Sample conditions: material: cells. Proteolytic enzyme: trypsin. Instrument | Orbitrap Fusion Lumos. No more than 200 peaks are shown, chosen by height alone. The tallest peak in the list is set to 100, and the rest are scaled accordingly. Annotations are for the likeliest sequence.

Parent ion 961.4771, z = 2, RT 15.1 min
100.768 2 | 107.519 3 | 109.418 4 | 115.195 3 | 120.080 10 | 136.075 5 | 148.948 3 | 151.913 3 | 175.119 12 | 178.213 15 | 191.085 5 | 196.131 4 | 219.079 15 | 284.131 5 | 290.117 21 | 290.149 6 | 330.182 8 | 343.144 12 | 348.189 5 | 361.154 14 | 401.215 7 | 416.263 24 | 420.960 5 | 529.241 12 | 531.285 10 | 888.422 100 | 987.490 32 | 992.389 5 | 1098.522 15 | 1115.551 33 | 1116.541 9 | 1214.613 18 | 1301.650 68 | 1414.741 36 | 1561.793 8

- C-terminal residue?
  That is arginine (R).

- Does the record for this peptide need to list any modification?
  Negative.

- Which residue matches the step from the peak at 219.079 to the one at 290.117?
  The spacing comes out at 71.038. That corresponds to alanine (A), residue mass 71.037.

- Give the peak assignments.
  y1 = 175.119, y3 = 416.263, y4 = 531.285, y7 = 888.422, y8 = 987.490, y9 = 1115.551, y10 = 1214.613, y11 = 1301.650, y12 = 1414.741, y13 = 1561.793, b2 = 219.079, b3 = 290.117, b4 = 361.154, y9-NH3 = 1098.522, b4-H2O = 343.144, a2 = 191.085, internal AAF = 290.149, internal FLS-H2O = 330.182, internal FLS = 348.189, Imm-F = 120.080

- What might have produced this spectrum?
  SMAAFLSVQVPMEDQIR
Confidence: 0.99